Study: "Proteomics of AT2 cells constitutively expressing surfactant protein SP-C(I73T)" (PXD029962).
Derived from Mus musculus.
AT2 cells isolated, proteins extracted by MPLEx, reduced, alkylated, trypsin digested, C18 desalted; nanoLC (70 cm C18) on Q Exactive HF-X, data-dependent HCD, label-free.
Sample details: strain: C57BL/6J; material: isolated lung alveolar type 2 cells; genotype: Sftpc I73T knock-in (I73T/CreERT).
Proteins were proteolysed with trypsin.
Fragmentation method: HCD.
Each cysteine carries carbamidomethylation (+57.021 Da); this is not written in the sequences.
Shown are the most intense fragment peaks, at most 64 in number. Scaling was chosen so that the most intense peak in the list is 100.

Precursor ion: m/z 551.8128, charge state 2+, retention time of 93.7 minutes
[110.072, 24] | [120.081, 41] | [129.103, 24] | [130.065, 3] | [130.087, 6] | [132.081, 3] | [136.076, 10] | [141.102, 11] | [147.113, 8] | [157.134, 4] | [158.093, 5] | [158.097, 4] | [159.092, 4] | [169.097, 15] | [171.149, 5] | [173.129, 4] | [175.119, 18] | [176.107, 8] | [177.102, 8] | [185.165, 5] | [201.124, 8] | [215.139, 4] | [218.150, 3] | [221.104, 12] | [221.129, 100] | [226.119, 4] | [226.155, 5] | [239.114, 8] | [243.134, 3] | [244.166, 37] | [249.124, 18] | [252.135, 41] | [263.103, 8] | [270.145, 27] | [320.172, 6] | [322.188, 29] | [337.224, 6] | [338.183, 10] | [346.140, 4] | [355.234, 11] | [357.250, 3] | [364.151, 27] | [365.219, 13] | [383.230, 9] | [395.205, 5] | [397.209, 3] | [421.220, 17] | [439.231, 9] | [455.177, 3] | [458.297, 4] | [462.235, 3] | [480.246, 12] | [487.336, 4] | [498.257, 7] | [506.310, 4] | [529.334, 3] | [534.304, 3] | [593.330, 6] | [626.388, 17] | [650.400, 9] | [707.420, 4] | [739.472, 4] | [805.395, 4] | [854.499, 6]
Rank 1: TFDLPATIPK
Conf.: 99%
PTMs: none
Chemical formula: C52H83N11O15
Cleavages seen: 8 of 9
Source protein: Intercellular adhesion molecule 1 (Icam1, P13597)
Position in protein: 213-222
Precursor neutral mass: 1101.611 Da
Stretches of unproven order: T1-F2
Matched peaks: y1 at 147.113, y2 at 244.166, y3 at 357.250, y4 at 458.297, y5 at 529.334, y6 at 626.388, y7 at 739.472, y8 at 854.499, b2 at 249.124, b3 at 364.151, y1-H2O at 129.103, y1-NH3 at 130.087, y2-H2O at 226.155, b3-H2O at 346.140, a2 at 221.129, internal PAT-H2O at 252.135, internal PAT at 270.145, internal LPAT at 383.230, internal DLPA at 397.209, Imm-F at 120.081